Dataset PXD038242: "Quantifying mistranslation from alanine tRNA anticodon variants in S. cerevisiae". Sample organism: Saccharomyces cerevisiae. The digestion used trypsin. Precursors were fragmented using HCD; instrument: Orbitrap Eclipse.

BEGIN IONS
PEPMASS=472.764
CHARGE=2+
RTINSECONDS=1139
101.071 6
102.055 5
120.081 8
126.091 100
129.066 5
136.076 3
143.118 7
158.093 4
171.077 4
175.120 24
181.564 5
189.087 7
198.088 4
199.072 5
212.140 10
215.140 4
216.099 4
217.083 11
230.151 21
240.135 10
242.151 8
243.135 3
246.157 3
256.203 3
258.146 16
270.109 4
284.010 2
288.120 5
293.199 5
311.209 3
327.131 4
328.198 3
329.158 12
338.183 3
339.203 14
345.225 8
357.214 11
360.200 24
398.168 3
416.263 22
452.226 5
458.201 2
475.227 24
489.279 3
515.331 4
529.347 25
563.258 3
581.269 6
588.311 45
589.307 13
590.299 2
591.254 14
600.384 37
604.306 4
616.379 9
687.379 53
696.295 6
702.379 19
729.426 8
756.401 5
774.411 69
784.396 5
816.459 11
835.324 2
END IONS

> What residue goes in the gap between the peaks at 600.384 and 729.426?
The observed gap, 129.042, agrees with the residue mass of glutamate (E), 129.043.

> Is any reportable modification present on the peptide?
Yes, acetylation on K8.

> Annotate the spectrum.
[(126.091, "immonium K(ac)-17"), (600.384, "y5"), (529.347, "y4"), (175.120, "y1"), (416.263, "y3"), (816.459, "y7"), (729.426, "y6"), (345.225, "y2"), (143.118, "immonium K(ac)"), (101.071, "a2"), (102.055, "immonium E"), (129.066, "b2"), (288.120, "internal ASE"), (216.099, "b3"), (270.109, "internal ASE-18"), (327.131, "b4-18"), (158.093, "y1-17"), (198.088, "b3-18"), (328.198, "y2-17"), (398.168, "b5-18")]

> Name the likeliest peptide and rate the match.
* GASEALAK[+42.0106]R | 99%
Another precursor seems to contribute: RGDFDEDENYR (3+), giving b3 329.158, y2 338.183, y3 452.226, y4 581.269, b5 591.254, y5 696.295, b7 835.324